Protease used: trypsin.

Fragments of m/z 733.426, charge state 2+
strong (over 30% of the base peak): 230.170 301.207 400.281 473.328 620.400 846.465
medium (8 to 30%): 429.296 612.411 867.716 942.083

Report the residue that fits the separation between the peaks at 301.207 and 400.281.
The spacing comes out at 99.074. That corresponds to valine (V), residue mass 99.068.

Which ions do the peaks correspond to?
230.170 whole tag
301.207 b1
620.400 y3
846.465 b6
473.328 y2
400.281 b2

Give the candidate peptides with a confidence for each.
(+229.16)-AVPSFDFPK(+229.16)
Assignment confidence: near certain, 99%
Could also be: none

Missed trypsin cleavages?
No.

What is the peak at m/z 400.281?
For m/z 400.281, the assignment is b2: the first 2 residues (AV), charge 1+.

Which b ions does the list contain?
b1, b2 and b6.

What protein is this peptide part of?
Serine/threonine-protein kinase ULK1 (ULK1, O75385), residues 627 to 635.